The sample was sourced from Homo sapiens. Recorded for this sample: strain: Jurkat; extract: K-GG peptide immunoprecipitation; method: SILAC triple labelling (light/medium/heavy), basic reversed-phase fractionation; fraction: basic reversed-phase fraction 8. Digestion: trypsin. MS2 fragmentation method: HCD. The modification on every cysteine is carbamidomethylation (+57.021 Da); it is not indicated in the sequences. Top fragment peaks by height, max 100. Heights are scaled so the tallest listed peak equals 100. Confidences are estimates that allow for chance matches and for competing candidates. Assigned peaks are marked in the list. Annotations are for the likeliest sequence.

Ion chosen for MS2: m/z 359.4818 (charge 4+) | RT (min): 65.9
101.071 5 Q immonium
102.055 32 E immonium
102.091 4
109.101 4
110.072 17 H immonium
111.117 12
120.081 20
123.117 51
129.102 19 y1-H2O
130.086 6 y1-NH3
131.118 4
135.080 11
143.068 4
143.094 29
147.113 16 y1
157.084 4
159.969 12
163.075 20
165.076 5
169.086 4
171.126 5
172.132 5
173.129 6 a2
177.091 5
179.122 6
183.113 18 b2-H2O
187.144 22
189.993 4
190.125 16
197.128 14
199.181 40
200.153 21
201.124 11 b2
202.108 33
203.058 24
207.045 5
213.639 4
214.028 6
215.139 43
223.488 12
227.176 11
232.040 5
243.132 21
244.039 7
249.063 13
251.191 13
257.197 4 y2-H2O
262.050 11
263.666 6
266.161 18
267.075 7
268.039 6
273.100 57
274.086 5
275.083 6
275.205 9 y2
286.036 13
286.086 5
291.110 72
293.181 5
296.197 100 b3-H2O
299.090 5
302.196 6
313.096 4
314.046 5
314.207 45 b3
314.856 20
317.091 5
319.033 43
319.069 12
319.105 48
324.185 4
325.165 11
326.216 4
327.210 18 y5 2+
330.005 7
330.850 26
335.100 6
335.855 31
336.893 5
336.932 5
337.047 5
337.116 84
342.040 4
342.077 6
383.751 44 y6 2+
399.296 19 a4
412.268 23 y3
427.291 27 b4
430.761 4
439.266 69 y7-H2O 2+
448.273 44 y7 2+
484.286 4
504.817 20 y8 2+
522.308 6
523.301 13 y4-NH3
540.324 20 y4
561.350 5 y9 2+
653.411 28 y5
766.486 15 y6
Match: VTLILELLQHKK [99%]
Modified residues: none | Monoisotopic mass: 1433.8970 Da | Error: +0.8 ppm | Bond coverage: 10 of 11 | Taxon: Homo sapiens | Precursor neutral mass: 1433.898 Da | Order not fixed by the main ion series: V1-T2